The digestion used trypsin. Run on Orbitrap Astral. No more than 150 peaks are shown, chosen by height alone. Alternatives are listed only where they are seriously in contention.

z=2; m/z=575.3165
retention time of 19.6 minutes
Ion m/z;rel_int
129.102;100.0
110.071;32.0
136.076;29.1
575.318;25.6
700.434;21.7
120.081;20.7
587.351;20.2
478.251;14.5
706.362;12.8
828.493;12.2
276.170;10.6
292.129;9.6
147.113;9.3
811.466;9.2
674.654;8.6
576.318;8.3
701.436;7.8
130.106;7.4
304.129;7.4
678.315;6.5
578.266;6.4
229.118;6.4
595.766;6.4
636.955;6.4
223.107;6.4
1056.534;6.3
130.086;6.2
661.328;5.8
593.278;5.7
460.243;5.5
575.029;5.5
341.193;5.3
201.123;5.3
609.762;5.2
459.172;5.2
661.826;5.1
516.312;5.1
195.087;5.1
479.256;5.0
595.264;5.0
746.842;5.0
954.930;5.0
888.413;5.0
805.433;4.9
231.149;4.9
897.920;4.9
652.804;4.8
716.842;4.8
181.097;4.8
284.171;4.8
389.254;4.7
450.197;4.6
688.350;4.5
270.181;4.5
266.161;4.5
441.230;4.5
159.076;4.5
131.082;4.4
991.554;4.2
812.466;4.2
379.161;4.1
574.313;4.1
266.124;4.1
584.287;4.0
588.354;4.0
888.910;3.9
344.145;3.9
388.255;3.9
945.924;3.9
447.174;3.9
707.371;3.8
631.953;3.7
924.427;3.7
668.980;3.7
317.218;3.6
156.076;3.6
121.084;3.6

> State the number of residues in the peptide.
Residue count: 11.

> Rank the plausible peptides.
ASYQLAQAGLK
Confidence in the match: secure

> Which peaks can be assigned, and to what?
  129.102 y1-H2O
  130.086 y1-NH3
  130.106 y1-H2O iso1
  131.082 a2
  136.076 imm(Y)
  147.113 y1
  159.076 b2
  304.129 b3-H2O
  317.218 y3
  379.161 int. SYQ
  388.255 y4
  450.197 b4
  516.312 y5
  575.318 prec 2+
  587.351 y6
  588.354 y6 iso1
  700.434 y7
  701.436 y7 iso1
  811.466 y8-NH3
  812.466 y8-NH3 iso1
  828.493 y8
  991.554 y9
Another precursor seems to contribute: FKLDDDLEHQGGHVLDHGHK/4 at m/z 575.03, with b2 276.170, y2 284.171, y3 341.193, b3 389.254, y4 478.251, y5 593.278, y6 706.362, y7 805.433, y10 1056.534